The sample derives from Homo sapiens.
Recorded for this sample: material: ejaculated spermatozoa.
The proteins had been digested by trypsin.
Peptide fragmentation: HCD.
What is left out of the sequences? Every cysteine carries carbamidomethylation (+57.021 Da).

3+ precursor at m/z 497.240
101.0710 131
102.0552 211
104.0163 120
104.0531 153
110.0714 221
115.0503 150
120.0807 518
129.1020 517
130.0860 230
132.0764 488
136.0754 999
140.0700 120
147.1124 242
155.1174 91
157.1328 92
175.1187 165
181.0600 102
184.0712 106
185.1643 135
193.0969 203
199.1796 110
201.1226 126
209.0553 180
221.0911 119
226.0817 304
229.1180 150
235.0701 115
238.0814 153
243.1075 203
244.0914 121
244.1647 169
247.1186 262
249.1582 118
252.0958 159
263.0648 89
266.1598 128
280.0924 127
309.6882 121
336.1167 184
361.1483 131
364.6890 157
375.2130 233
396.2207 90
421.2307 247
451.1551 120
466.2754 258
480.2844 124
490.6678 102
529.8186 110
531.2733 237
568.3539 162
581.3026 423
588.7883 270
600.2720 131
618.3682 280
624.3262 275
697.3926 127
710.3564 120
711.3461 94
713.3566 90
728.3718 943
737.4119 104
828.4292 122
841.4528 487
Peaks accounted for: 147.1124 y1+ +K, 466.2754 y3+ +RY, 581.3026 y4+ +D, 728.3718 y5+ +F, 364.6890 y5++, 841.4528 y6+ +L, 421.2307 y6++, 531.2733 y8++ +GY, 588.7883 y9++ +D, 243.1075 b2+ +NQ, 129.1020 y1-H2O+, 130.0860 y1-NH3+, 710.3564 y5-H2O+, 711.3461 y5-NH3+, 226.0817 b2-NH3+, 193.0969 int(GY-CO), 221.0911 int(GY), 244.0914 int(ADG), 336.1167 int(DGY), 101.0710 immonium Q, 120.0807 immonium F, 136.0754 immonium Y
Best hit: NQADGYLFDRYK - confident
Modifications: none; Formula: C67H96N18O21; Calculated monoisotopic mass: 1488.6997 Da; Bond coverage: 8 of 11; Protein: EF-hand domain-containing family member C2 (EFHC2, Q5JST6); Taxon: Homo sapiens; Order taken from the database: N1-Q2, G5-Y6, R10-Y11